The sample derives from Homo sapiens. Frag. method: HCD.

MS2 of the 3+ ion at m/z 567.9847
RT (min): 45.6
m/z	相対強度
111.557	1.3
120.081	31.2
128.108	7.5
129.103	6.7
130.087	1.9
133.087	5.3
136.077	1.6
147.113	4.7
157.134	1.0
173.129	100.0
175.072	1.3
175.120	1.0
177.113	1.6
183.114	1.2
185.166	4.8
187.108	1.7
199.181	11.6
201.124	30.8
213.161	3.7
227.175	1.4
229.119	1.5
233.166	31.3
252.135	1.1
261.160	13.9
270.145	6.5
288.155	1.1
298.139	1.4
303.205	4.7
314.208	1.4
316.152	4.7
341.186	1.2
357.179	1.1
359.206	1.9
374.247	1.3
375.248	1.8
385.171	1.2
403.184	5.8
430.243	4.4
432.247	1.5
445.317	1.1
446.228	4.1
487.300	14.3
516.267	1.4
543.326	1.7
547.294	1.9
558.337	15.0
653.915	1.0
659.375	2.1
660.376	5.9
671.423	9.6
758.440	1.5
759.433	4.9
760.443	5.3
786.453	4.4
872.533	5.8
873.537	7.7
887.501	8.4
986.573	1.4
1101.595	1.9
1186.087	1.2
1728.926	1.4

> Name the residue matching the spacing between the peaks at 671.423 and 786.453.
The interval measures 115.030 and matches aspartate (D), residue mass 115.027.

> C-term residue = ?
Lysine, i.e. K.

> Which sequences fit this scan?
SIISSLDVTDIAPSRK
How sure: firm, 99%

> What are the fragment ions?
129.103 [y1-H2O], 130.087 [y1-NH3], 147.113 [y1], 173.129 [a2], 175.072 [int(SS)], 183.114 [b2-H2O], 199.181 [int(II-CO)], 201.124 [b2], 227.175 [int(II)], 229.119 [int(LD)], 270.145 [int(ISS-H2O)], 288.155 [int(ISS)], 298.139 [int(SLD-H2O)], 314.208 [b3], 316.152 [int(SLD)], 403.184 [int(SSLD)], 487.300 [y4], 558.337 [y5], 671.423 [y6], 786.453 [y7], 887.501 [y8], 986.573 [y9], 1101.595 [y10]